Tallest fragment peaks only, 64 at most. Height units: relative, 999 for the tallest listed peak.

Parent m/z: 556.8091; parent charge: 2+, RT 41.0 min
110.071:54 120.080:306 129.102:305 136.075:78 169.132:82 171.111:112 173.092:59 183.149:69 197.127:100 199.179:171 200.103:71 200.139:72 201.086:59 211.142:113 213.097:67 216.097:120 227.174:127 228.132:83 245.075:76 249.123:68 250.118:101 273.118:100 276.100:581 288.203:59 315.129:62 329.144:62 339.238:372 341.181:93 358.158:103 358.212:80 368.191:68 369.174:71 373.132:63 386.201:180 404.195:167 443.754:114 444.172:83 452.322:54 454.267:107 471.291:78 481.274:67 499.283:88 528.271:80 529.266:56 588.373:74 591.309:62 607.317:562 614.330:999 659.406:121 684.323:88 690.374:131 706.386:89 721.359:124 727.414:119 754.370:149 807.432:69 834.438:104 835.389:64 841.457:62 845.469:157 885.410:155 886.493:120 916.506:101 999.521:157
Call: IGTNLPLKPC[Carbamidomethyl]
Match probability: 99%
Modified residues: carbamidomethylation on C10
Molecular formula: C49H85N13O14S
Monoisotopic mass: 1111.6060 Da
Precursor error: -2.1 ppm
Explained intensity: 38%
Bond coverage: 7 of 9
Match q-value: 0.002
From protein: Mitochondrial fission regulator 1-like (MTFR1L, Q9H019)
Species: Homo sapiens
Order not fixed by the main ion series: P6-L7, P9-C10
Matched peaks:
mz,ion
276.100,y2+
404.195,y3+
614.330,y5+
727.414,y6+
841.457,y7+
999.521,y9+
171.111,b2+
386.201,b4+
499.283,b5+
368.191,b4-H2O+
369.174,b4-NH3+
481.274,b5-H2O+
471.291,a5+
273.118,int(GTN)
339.238,int(PLK)
452.322,int(LPLK)

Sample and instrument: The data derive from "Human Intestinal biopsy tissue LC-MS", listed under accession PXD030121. Material from Homo sapiens was analysed. Sample details: material: colon biopsy tissue; clinical group: severe ulcerative colitis; treatment: none (no infliximab history). Proteins were cut into peptides with trypsin. The instrument in this experiment was Orbitrap Exploris 480; ions were fragmented by HCD.